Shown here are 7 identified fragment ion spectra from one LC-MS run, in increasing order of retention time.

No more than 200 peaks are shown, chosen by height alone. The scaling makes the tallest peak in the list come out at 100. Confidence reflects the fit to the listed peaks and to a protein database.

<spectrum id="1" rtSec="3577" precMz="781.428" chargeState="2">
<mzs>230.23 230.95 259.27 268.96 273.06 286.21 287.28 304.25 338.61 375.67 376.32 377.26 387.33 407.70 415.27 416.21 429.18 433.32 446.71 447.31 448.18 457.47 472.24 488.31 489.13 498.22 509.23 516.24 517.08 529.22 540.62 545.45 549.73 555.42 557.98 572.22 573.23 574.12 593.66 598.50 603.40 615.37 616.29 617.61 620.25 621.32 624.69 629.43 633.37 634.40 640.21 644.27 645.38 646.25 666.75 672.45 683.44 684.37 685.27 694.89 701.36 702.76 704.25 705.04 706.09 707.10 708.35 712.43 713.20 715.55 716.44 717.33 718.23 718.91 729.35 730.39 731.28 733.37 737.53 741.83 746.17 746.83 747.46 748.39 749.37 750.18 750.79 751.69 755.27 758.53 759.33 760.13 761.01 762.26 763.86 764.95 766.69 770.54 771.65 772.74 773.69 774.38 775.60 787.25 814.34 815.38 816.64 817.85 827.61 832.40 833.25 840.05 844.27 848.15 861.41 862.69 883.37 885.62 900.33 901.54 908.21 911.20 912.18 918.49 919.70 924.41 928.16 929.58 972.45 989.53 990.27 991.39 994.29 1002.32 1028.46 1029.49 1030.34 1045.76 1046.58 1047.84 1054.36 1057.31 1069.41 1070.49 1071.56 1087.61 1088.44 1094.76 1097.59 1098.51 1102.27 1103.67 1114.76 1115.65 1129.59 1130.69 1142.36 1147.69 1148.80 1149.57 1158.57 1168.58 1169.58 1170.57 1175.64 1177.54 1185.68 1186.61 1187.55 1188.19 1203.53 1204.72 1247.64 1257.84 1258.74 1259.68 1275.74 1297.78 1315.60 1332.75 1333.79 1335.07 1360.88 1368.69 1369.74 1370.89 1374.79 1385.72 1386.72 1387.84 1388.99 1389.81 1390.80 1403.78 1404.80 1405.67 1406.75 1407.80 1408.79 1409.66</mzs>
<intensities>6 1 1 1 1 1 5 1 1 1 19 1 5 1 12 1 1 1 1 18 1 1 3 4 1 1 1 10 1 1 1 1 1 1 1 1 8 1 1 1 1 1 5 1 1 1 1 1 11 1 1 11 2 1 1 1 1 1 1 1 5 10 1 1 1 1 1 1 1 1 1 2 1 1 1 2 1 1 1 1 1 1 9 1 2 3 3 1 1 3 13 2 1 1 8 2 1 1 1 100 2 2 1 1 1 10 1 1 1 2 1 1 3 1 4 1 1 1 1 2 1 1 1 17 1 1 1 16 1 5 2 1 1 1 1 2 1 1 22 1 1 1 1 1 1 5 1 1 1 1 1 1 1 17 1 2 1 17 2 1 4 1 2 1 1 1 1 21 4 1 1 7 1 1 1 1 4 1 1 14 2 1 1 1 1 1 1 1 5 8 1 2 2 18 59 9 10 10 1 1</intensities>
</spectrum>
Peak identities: 376.32 y1, 447.31 y2, 633.37 y3, 747.46 y4, 861.41 y5, 918.49 y6, 989.53 y7, 1046.58 y8, 1147.69 y9, 1275.74 y10, 287.28 b1, 415.27 b2, 516.24 b3, 573.23 b4, 644.27 b5, 701.36 b6, 815.38 b7, 929.58 b8, 1115.65 b9, 1186.61 b10, 730.39 y4-17, 1169.58 b10-17, 387.33 a2, 488.31 a3, 1087.61 a9, 1158.57 a10, 772.74 precursor-18(2+), 377.26 y1 iso1, 416.21 b2 iso1, 448.18 y2 iso1, 517.08 b3 iso1, 574.12 b4 iso1, 634.40 y3 iso1, 645.38 b5 iso1, 731.28 y4-17 iso1, 748.39 y4 iso1, 1148.80 y9 iso1, 1170.57 b10-17 iso1, 1187.55 b10 iso1
Putative peptide: [+229.1629]-GQTGAGNNWAK[+229.1629]
Estimated confidence: 0.99
Lower-ranked matches: n/a

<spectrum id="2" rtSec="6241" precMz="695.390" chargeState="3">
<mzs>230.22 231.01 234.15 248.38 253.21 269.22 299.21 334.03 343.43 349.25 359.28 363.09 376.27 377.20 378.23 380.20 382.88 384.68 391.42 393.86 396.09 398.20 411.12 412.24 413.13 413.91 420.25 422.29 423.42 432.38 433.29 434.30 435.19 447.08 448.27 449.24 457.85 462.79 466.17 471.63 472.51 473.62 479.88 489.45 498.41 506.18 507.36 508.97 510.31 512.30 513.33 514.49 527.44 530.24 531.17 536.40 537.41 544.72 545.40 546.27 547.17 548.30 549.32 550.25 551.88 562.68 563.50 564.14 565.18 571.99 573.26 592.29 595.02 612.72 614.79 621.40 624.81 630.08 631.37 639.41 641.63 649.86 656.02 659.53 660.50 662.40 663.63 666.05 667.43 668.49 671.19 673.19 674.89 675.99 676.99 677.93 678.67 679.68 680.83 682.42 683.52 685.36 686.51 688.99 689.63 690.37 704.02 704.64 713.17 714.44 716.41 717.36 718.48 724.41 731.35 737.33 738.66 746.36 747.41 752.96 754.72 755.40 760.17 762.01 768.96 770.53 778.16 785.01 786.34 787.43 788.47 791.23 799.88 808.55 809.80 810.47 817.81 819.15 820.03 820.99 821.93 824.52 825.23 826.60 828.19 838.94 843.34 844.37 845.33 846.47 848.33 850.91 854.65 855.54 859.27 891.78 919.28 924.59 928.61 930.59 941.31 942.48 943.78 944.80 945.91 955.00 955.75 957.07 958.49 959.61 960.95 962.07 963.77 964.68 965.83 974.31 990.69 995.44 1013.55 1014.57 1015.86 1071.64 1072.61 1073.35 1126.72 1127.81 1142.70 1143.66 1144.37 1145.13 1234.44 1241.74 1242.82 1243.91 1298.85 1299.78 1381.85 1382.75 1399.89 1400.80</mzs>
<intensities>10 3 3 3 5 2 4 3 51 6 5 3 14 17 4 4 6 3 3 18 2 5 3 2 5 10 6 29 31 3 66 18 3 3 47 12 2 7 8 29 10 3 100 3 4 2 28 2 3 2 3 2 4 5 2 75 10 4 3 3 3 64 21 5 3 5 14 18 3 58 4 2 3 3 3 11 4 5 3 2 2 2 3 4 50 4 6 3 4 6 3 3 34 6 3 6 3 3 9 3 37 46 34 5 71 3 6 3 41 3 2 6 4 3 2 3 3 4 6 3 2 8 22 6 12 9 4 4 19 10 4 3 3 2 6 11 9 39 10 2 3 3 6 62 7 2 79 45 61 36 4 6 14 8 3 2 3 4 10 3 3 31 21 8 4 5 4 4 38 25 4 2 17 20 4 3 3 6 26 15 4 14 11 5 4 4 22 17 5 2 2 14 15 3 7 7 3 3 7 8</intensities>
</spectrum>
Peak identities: 376.27 y1, 433.29 y2, 548.30 y3, 685.36 y4, 343.43 y4(2+), 786.34 y5, 393.86 y5(2+), 843.34 y6, 422.29 y6(2+), 942.48 y7, 1013.55 y8, 507.36 y8(2+), 713.17 y12(2+), 770.53 y13(2+), 819.15 y14(2+), 854.65 y15(2+), 377.20 b1, 448.27 b2, 545.40 b3, 717.36 b5, 845.33 b6, 958.49 b7, 1071.64 b8, 536.40 b8(2+), 1142.70 b9, 571.99 b9(2+), 1241.74 b10, 621.40 b10(2+), 768.96 b13(2+), 826.60 b14(2+), 349.25 a1, 420.25 a2, 564.14 y9(2+) or y15-18(3+), 689.63 precursor-18(3+), 378.23 b1 iso1, 434.30 y2 iso1, 449.24 b2 iso1, 549.32 y3 iso1, 787.43 y5 iso1, 844.37 y6 iso1, 846.47 b6 iso1, 959.61 b7 iso1, 1014.57 y8 iso1, 1072.61 b8 iso1, 1143.66 b9 iso1
Putative peptide: [+229.1629]-FAPN[+0.9840]GQLLAVGTHDGK[+229.1629]
Estimated confidence: 0.98
Lower-ranked matches: n/a

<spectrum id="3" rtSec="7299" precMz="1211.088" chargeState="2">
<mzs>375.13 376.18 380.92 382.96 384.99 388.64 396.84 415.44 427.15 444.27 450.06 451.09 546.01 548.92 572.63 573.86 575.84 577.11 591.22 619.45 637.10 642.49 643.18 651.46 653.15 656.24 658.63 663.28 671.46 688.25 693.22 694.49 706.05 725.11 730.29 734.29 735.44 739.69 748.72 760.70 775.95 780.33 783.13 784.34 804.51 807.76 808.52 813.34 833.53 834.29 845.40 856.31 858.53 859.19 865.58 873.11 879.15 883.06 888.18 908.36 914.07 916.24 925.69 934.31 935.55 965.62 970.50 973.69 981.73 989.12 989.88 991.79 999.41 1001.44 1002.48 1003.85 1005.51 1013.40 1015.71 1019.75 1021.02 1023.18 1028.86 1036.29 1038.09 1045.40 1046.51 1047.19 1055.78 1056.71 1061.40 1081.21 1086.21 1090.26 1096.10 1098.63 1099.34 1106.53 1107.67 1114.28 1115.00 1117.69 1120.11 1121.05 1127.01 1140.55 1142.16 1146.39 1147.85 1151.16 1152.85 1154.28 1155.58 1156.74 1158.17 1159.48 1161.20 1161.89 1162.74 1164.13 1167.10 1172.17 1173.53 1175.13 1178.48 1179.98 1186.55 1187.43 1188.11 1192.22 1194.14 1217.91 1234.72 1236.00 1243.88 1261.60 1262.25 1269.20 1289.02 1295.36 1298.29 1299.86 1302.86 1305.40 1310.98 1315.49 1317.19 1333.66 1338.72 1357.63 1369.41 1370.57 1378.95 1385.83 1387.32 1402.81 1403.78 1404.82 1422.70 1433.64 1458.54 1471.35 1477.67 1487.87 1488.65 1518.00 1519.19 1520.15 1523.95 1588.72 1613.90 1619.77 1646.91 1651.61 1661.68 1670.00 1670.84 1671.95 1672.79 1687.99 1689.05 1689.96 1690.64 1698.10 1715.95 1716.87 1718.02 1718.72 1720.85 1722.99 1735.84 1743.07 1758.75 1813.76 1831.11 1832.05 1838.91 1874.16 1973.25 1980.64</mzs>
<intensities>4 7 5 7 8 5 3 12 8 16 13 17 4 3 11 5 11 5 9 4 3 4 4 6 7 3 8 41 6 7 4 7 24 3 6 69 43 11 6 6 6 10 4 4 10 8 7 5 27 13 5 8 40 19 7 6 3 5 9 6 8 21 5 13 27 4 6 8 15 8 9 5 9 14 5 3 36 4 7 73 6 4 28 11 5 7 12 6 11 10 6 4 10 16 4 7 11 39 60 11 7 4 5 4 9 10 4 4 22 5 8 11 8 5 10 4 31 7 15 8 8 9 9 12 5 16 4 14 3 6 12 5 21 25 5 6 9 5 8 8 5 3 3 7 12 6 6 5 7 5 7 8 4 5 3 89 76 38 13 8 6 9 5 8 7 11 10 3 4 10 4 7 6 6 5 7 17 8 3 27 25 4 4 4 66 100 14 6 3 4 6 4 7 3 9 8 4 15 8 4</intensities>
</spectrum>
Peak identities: 450.06 y3, 663.28 y5, 734.29 y6, 833.53 y7, 1005.51 y9, 1106.53 y10, 1234.72 y11, 1402.81 y13, 1518.00 y14, 1715.95 y16, 858.53 y16(2+), 1831.11 y17, 916.24 y17(2+), 989.88 y18(2+), 444.27 b4, 591.22 b5, 1019.75 b9, 1187.43 b11, 1315.49 b12, 1487.87 b14, 1588.72 b15, 1687.99 b16, 1758.75 b17, 427.15 b4-17, 688.25 b6-18, 1001.44 b9-18, 1098.63 b10-18, 1099.34 b10-17, 1670.84 b16-17, 1403.78 y13 iso1, 1519.19 y14 iso1, 1671.95 b16-17 iso1, 1689.05 b16 iso1, 1832.05 y17 iso1
Putative peptide: SNEIFDPTDPAQTATVANVQFR
Estimated confidence: 0.99
Lower-ranked matches: n/a

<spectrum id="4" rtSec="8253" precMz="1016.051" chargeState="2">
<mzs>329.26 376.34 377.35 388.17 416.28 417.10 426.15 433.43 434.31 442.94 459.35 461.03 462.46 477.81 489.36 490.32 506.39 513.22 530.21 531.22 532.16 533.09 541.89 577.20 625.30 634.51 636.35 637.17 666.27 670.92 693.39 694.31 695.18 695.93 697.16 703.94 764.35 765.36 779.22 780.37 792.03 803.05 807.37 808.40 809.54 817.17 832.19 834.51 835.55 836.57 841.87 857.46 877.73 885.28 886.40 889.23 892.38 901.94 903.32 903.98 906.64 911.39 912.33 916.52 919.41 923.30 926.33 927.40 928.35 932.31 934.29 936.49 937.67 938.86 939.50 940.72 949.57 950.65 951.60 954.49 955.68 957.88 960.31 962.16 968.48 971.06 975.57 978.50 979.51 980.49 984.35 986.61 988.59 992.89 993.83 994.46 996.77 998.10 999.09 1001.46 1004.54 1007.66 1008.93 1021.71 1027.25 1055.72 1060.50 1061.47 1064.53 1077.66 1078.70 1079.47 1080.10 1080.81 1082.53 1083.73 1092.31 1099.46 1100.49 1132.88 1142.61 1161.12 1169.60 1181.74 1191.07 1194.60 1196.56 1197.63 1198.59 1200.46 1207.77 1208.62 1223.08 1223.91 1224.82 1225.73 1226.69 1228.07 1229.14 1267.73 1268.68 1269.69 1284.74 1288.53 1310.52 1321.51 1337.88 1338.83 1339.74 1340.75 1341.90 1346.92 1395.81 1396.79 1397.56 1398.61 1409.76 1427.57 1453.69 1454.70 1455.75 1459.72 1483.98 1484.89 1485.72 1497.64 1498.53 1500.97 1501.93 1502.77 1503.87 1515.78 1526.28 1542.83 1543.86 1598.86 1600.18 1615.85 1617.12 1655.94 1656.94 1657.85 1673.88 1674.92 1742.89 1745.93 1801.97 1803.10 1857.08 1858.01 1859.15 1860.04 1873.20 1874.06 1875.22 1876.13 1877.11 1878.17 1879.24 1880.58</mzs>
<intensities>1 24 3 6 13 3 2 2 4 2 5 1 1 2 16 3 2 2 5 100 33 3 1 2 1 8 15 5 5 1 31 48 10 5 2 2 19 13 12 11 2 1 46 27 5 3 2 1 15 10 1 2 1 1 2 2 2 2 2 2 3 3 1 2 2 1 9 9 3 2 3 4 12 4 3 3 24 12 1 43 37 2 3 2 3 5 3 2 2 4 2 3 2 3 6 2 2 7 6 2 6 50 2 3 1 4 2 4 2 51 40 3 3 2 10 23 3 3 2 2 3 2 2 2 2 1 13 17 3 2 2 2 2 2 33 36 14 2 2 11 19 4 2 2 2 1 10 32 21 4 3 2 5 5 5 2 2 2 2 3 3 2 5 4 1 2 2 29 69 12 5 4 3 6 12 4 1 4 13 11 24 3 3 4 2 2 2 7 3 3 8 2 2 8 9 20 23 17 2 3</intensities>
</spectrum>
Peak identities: 376.34 y1, 489.36 y2, 636.35 y3, 693.39 y4, 764.35 y5, 835.55 y6, 949.57 y7, 1077.66 y9, 1224.82 y10, 1337.88 y11, 1500.97 y12, 1615.85 y13, 416.28 b2, 531.22 b3, 694.31 b4, 807.37 b5, 954.49 b6, 1082.53 b8, 1196.56 b9, 1267.73 b10, 1338.83 b11, 1395.81 b12, 1542.83 b13, 1655.94 b14, 1207.77 y10-17, 1598.86 y13-17, 936.49 b6-18, 388.17 a2, 666.27 a4, 926.33 a6, 377.35 y1 iso1, 417.10 b2 iso1, 490.32 y2 iso1, 532.16 b3 iso1, 637.17 y3 iso1, 695.18 b4 iso1, 808.40 b5 iso1, 836.57 y6 iso1, 950.65 y7 iso1, 1078.70 y9 iso1, 1339.74 b11 iso1, 1396.79 b12 iso1
Putative peptide: [+229.1629]-GQ[+0.9840]DYLFGANAAGFLK[+229.1629]
Estimated confidence: 0.95
Lower-ranked matches: n/a

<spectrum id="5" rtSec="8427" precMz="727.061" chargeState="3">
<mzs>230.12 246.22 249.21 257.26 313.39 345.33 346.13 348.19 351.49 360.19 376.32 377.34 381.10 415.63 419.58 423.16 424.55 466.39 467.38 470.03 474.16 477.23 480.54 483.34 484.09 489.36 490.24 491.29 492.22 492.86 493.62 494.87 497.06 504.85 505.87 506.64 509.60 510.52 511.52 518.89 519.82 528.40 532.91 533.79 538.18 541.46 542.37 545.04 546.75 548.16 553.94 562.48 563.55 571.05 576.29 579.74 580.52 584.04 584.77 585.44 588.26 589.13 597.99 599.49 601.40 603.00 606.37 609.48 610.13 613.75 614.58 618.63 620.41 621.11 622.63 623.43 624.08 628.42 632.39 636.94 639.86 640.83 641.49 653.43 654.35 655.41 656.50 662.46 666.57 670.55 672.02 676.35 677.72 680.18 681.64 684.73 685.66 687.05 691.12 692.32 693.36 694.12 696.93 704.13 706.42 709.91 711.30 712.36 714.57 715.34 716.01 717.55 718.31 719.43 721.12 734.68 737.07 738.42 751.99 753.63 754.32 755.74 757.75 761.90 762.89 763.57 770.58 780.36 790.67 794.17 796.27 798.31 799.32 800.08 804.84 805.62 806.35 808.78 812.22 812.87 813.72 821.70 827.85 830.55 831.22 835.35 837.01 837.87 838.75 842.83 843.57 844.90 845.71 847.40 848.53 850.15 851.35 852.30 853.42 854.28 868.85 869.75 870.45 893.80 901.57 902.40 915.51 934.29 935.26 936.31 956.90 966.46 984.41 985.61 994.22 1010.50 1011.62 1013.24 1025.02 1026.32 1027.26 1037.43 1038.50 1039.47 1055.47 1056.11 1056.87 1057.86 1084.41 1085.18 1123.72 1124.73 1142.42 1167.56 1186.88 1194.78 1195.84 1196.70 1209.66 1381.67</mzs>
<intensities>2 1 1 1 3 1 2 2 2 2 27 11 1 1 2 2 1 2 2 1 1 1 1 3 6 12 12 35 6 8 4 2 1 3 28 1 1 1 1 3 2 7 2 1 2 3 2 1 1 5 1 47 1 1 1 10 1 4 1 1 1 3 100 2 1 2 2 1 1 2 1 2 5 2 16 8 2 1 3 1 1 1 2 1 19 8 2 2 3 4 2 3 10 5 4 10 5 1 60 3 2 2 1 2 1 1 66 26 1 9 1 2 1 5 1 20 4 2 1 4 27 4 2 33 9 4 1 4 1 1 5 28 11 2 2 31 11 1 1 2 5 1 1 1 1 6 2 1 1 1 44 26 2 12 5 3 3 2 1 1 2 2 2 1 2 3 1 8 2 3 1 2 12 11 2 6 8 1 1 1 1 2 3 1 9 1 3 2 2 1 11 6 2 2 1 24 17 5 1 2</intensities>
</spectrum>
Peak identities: 376.32 y1, 491.29 y2, 654.35 y3, 711.30 y4, 798.31 y5, 984.41 y6, 492.86 y6(2+), 1055.47 y7, 528.40 y7(2+), 901.57 y13(2+), 606.37 b3, 719.43 b4, 847.40 b5, 1010.50 b6, 505.87 b6(2+), 1123.72 b7, 562.48 b7(2+), 597.99 b8(2+), 691.12 b9(2+), 734.68 b10(2+), 844.90 b12(2+), 780.36 y5-18, 966.46 y6-18, 754.32 b11-18(2+) or b11-17(2+), 492.22 y2 iso1, 655.41 y3 iso1, 712.36 y4 iso1, 799.32 y5 iso1, 848.53 b5 iso1, 1124.73 b7 iso1
Putative peptide: [+229.1629]-FQTLQYIAWSGYDK[+229.1629] at M+1
Estimated confidence: 0.99
Lower-ranked matches: n/a

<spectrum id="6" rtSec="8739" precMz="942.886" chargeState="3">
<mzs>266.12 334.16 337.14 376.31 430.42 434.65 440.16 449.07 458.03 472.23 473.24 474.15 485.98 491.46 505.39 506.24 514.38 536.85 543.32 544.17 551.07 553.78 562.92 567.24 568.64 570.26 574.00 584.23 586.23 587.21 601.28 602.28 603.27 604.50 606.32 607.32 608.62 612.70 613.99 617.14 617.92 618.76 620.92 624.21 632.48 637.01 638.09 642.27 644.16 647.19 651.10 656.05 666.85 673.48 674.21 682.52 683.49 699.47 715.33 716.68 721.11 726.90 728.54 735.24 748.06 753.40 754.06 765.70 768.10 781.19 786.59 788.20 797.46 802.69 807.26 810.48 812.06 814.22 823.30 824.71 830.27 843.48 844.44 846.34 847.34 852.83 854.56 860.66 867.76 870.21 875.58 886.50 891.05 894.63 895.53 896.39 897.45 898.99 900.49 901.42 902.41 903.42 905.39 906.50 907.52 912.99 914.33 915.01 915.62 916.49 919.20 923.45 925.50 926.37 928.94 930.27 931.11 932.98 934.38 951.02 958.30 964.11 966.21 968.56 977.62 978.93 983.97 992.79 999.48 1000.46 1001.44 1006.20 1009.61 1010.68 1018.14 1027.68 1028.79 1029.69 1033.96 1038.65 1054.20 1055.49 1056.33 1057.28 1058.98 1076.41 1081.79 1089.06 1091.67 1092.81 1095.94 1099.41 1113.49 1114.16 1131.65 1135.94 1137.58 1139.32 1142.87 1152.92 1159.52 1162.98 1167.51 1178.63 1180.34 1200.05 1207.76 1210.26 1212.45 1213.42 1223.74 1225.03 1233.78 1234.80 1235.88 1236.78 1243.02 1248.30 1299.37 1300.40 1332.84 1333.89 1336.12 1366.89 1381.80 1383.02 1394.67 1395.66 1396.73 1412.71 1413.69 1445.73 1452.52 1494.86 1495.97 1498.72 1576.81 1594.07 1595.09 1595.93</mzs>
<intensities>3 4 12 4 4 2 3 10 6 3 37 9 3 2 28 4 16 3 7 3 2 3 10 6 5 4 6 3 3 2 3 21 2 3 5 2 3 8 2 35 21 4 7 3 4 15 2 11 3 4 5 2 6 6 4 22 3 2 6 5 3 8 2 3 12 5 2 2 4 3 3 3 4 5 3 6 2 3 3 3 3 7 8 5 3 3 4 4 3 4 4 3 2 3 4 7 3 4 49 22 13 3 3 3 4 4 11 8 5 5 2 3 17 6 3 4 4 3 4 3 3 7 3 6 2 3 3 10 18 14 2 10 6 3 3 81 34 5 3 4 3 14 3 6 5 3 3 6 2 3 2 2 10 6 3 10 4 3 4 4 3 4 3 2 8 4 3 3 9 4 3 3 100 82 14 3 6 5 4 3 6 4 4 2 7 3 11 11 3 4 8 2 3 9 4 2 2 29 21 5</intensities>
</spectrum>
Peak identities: 505.39 y5, 602.28 y6, 900.49 y10, 999.48 y11, 1233.78 y13, 617.14 y13(2+), 1332.84 y14, 543.32 b3, 642.27 b4, 699.47 b5, 1027.68 b8, 514.38 b8(2+), 1223.74 b10, 612.70 b10(2+), 1381.80 b12, 1494.86 b13, 748.06 b13(2+), 1594.07 b14, 915.01 b16(2+), 992.79 b18(2+), 1113.49 b21(2+), 1212.45 b23(2+), 506.24 y5 iso1, 544.17 b3 iso1, 603.27 y6 iso1, 901.42 y10 iso1, 1000.46 y11 iso1, 1028.79 b8 iso1, 1234.80 y13 iso1, 1333.89 y14 iso1, 1495.97 b13 iso1, 1595.09 b14 iso1
Putative peptide: [+229.1629]-LSLVGNTLPVSALVPHVGGALPTATGR
Estimated confidence: 0.99
Lower-ranked matches: n/a

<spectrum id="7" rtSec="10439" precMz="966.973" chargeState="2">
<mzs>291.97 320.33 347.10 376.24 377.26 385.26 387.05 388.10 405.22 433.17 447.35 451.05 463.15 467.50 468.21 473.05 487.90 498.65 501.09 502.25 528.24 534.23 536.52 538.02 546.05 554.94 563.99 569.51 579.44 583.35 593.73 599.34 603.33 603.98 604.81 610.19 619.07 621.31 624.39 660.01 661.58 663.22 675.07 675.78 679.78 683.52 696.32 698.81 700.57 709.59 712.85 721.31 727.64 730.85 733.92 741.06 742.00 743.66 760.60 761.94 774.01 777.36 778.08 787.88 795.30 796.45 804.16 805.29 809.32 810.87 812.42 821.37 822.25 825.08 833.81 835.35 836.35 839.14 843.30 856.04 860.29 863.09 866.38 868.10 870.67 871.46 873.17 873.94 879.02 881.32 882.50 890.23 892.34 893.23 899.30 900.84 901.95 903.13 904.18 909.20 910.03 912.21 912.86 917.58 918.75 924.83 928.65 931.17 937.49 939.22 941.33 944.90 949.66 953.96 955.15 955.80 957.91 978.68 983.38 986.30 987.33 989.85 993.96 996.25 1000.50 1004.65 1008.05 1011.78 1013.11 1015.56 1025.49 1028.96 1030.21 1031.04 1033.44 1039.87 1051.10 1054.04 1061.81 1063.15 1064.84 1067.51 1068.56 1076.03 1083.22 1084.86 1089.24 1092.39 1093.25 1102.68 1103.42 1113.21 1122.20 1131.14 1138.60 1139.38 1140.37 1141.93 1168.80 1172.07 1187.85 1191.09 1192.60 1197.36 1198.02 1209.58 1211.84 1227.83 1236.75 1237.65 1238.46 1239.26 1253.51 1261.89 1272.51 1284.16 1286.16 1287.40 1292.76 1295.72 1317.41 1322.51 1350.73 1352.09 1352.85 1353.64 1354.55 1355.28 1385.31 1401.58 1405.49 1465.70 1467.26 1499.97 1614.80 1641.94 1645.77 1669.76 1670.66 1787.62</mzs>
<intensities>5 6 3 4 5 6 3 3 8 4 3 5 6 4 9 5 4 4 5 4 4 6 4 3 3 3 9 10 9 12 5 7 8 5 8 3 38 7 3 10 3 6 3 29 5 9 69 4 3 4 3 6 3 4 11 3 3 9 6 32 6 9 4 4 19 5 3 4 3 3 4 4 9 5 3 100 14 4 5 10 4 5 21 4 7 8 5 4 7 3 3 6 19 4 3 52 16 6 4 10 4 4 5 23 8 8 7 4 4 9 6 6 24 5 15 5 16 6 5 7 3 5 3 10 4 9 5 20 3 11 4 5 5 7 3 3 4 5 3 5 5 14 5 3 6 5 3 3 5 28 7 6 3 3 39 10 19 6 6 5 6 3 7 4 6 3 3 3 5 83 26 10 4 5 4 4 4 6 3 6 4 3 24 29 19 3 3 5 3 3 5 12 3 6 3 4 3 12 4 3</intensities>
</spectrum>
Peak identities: 468.21 y4, 583.35 y5, 696.32 y6, 795.30 y7, 866.38 y8, 937.49 y9, 1067.51 b7, 1138.60 b8, 1237.65 b9, 1350.73 b10, 1465.70 b11, 1669.76 b13, 777.36 y7-18, 621.31 a3, 957.91 precursor-18(2+), 796.45 y7 iso1, 1068.56 b7 iso1, 1238.46 b9 iso1, 1670.66 b13 iso1
Putative peptide: [+229.1629]-YQQEFAAAVLDGFMN
Estimated confidence: 0.99
Lower-ranked matches: n/a

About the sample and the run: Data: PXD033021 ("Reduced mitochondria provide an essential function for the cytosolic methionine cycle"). The sample under study is from Paratrimastix pyriformis. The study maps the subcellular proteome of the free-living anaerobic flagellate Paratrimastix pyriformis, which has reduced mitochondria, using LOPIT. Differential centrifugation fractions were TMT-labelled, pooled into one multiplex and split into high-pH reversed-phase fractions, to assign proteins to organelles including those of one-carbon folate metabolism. Conditions of this sample: material: cells; tmt channels: differential centrifugation subcellular fractions (LOPIT). Protease used: trypsin. Tandem mass spectra were obtained on Orbitrap Fusion by means of CID fragmentation. Fragment m/z values are accurate only to about 0.5.